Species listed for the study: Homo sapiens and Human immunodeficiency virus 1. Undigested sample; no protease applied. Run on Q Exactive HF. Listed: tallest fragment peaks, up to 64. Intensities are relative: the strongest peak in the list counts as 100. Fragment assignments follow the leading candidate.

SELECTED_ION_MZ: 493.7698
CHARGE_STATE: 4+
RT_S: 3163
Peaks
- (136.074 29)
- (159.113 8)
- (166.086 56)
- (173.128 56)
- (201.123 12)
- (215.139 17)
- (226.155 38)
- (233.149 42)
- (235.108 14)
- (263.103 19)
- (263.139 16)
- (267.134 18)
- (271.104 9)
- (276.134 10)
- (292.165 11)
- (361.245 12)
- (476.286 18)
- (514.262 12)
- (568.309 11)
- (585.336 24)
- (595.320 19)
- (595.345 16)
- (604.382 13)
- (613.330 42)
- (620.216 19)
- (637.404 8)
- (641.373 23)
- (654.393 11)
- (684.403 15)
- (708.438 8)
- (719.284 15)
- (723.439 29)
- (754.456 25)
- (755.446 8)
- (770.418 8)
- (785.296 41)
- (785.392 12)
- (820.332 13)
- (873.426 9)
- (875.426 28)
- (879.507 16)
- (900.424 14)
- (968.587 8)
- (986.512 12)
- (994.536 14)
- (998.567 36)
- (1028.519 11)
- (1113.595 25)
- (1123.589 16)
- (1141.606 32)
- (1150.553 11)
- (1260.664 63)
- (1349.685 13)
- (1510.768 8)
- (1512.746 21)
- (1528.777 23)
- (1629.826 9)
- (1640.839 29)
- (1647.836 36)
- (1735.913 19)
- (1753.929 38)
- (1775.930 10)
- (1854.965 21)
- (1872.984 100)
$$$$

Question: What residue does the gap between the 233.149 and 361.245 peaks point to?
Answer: Peak-to-peak difference 128.096; matches lysine (K), residue mass 128.095.

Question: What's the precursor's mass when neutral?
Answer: 1971.050 Da, obtained as 4 × (m/z − 1.00728).

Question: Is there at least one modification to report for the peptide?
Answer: None to report.

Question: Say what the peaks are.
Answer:
233.149,y2 +LT
361.245,y3 +K
595.345,y5 +AY
723.439,y6 +K
998.567,y8 +FQ
1113.595,y9 +D
1260.664,y10 +F
1647.836,y14
1775.930,y15 +K
1872.984,y16 +P
613.330,b6
215.139,y2-H2O
1629.826,y14-H2O
1854.965,y16-H2O
595.320,b6-H2O
585.336,a6
476.286,AYKL internal
514.262,PKSNS internal
136.074,imm Y

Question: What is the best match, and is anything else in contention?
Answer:
1) VPKSNSVFDFQKAYKLT (confidence 99%)

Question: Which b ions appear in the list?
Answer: b6.

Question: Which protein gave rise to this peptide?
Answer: Deoxyribonuclease gamma (DNASE1L3, Q13609, Homo sapiens), residues 248 to 264.